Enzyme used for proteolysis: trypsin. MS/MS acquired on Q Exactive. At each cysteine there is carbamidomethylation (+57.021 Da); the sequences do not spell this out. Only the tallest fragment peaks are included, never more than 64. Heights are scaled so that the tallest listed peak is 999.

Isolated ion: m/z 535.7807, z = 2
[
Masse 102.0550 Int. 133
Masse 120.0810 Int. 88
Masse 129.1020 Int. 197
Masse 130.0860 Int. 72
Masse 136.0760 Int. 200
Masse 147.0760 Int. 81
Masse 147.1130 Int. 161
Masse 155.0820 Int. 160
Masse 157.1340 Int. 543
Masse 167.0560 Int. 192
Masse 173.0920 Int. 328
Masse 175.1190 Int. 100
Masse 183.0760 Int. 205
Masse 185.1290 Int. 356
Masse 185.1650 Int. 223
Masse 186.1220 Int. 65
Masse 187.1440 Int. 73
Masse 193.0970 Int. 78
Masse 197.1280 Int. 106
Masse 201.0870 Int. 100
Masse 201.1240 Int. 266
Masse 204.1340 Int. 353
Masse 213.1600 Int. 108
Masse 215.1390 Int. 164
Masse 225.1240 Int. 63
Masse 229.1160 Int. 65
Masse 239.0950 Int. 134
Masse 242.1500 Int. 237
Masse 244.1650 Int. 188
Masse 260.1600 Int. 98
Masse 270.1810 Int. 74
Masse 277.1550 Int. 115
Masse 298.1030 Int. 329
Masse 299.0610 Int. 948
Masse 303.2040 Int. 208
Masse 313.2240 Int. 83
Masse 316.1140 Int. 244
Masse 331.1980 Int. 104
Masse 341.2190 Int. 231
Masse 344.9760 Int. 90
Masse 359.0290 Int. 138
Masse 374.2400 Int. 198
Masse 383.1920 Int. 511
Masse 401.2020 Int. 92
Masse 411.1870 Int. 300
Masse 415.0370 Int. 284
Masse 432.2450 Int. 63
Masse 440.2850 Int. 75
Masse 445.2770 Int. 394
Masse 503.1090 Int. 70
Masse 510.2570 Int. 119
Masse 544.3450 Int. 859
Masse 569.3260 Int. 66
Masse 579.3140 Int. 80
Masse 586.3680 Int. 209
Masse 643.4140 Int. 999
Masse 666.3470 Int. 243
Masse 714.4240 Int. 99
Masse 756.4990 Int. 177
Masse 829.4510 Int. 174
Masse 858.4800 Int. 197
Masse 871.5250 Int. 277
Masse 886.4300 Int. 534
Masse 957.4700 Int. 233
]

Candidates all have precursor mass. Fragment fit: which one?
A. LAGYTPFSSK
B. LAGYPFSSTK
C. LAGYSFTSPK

(C)
In terms of matched b and y ions, the counts are 6 for A, 6 for B and 10 for C.

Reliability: very high
Fragment ions: F immonium = 120.0810, y1-H2O = 129.1020, y1-NH3 = 130.0860, Y immonium = 136.0760, y1 = 147.1130, a2 = 157.1340, b2 = 185.1290, b3 = 242.1500, y2 = 244.1650, y3 = 331.1980, y4 = 432.2450, y5 = 579.3140, y6 = 666.3470, y8 = 886.4300, y9 = 957.4700